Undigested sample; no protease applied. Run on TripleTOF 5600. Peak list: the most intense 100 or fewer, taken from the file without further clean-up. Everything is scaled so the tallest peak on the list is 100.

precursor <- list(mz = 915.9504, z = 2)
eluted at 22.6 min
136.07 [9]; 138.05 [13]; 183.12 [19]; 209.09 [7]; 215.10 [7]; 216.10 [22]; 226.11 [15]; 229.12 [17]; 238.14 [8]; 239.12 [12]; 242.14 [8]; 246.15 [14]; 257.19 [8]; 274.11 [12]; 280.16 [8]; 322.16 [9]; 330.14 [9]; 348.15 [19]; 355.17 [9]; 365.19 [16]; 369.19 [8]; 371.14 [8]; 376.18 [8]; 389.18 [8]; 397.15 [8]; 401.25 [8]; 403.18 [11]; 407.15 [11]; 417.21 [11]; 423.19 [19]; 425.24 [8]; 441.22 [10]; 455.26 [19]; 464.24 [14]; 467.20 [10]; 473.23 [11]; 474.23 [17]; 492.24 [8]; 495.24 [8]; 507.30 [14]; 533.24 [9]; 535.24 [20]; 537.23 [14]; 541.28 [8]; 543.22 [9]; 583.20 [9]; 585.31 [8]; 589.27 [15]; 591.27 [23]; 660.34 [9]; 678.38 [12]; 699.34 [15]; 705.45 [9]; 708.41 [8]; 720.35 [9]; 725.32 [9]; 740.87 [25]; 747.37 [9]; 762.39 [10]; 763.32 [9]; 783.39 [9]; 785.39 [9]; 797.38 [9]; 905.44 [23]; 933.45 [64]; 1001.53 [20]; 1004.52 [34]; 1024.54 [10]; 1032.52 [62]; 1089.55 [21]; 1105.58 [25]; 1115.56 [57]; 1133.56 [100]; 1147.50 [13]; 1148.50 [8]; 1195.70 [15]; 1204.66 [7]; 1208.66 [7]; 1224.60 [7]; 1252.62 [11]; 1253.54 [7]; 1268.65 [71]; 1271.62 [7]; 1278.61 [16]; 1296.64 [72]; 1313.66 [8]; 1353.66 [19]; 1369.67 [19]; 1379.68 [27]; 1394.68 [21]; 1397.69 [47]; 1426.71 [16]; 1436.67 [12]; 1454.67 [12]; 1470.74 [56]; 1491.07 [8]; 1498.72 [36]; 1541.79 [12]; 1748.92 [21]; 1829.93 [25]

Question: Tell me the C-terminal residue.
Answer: Valine [V].

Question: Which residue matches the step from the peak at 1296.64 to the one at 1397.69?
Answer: The step is 101.05; threonine (T) has residue mass 101.05 and matches it.

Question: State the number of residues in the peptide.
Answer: A total of 17 residues.

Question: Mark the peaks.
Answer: 246.15 (y2), 1369.67 (y12), 209.09 (b2), 933.45 (b9), 1032.52 (b10), 1133.56 (b11), 1296.64 (b12), 1397.69 (b13), 699.34 (b13++), 1498.72 (b14), 229.12 (y2-NH3), 348.15 (b4-NH3), 1115.56 (b11-H2O), 1278.61 (b12-H2O), 1379.68 (b13-H2O), 1004.52 (a10), 136.07 (imm. Y)

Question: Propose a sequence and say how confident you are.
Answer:
* [Gln->pyro-Glu]-QPVGPERGEVTYTTSQV - very strong, 99%